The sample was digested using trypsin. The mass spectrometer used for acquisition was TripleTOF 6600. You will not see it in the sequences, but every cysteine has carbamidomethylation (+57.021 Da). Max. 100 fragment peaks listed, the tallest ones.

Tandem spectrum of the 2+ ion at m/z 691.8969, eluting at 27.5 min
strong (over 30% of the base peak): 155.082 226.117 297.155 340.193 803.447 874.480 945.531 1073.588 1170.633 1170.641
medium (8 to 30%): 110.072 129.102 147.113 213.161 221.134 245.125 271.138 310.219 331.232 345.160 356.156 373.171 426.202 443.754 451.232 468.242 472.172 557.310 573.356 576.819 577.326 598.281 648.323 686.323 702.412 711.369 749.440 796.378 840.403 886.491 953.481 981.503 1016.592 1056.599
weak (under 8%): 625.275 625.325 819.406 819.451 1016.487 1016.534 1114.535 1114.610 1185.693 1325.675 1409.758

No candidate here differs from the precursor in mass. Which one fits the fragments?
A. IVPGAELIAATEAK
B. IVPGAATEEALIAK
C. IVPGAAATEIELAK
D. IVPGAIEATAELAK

The answer is IVPGAAATEIELAK, option C. Matched b and y ions stand at 6 for A, 8 for B, 11 for C and 7 for D.

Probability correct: 0.99
Fragment assignments:
- 129.102: y1-H2O
- 147.113: y1
- 213.161: b2
- 226.117: internal PGA
- 271.138: internal GAAA
- 297.155: internal PGAA
- 310.219: b3
- 331.232: y3
- 373.171: internal AATE
- 573.356: y5
- 576.819: y12-H2O^2
- 702.412: y6
- 803.447: y7
- 874.480: y8
- 945.531: y9
- 1073.588: y11
- 1170.633: y12